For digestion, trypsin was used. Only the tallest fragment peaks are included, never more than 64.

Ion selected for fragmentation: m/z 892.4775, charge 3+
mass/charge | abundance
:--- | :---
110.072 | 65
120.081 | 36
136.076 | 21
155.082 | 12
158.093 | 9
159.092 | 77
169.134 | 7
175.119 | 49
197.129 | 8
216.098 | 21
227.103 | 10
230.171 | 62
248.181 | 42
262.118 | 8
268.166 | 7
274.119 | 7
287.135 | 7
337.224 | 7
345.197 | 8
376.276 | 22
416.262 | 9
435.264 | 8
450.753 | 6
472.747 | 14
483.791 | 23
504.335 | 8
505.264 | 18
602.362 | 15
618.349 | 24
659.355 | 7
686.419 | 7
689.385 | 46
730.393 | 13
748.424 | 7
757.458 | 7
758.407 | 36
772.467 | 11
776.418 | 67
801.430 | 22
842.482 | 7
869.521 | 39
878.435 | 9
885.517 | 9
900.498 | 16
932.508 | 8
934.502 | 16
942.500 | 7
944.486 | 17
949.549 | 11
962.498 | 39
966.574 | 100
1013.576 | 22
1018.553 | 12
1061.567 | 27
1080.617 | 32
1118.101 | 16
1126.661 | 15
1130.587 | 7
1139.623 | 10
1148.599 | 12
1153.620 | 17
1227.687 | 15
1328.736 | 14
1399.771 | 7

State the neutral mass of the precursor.
2674.411 Da, which is the difference m/z − 1.00728 multiplied by 3.

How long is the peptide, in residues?
The peptide is 24 residues long.

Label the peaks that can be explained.
120.08  imm. F
155.08  int. PG
158.09  y1-NH3
159.09  imm. W
175.12  y1
216.10  int. SQ
230.17  whole tag
262.12  int. FN
268.17  int. PGI
274.12  int. SW
287.14  int. SQA
416.26  y4
435.26  y9^2
483.79  y10^2
505.26  b3
602.36  y6
618.35  b4
689.39  b5
748.42  a6
758.41  b6-H2O
772.47  y8
776.42  b6
869.52  y9
934.50  a7
944.49  b7-H2O
949.55  y10-NH3
962.50  b7
966.57  y10
1061.57  b8
1080.62  y11
1130.59  b9-H2O
1148.60  b9
1227.69  y12
1328.74  y13
1399.77  y14

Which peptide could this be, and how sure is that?
(tmt)-SGMLASWVSQATFNPPGISVAVAR
Match probability: 99%

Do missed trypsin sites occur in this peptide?
Count: 0.

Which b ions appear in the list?
b3, b4, b5, b6, b7, b8 and b9.

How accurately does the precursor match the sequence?
A theoretical m/z of 892.4774 puts the error at +0.1 ppm.

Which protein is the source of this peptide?
Flavoprotein (Synpcc7942_1810, Q31M79), residues 454 to 477 (other genes whose proteins hold it: 1).